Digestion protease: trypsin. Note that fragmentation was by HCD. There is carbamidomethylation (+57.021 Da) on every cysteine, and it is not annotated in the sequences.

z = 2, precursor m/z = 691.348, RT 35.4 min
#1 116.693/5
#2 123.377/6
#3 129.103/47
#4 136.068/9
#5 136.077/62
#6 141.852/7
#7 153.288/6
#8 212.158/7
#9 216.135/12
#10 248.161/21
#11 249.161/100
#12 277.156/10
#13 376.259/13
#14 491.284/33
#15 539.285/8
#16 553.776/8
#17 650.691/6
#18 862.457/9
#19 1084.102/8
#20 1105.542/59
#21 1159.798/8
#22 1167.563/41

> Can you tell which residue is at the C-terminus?
Lysine [K].

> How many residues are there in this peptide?
The peptide is 11 residues long.

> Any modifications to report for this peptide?
Modified: yes (deamidation on N8).

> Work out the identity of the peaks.
- 248.161: y2 +TK
- 376.259: y3 +K
- 491.284: y4 +N(deam)
- 862.457: y7 +EEL
- 1105.542: y9 +DQ
- 277.156: b2 +YI
- 129.103: y1-H2O
- 249.161: a2
- 136.077: immonium Y

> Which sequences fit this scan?
1. YIDQEELN(deam)KTK	99%

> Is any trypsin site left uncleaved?
missed=1; after K9.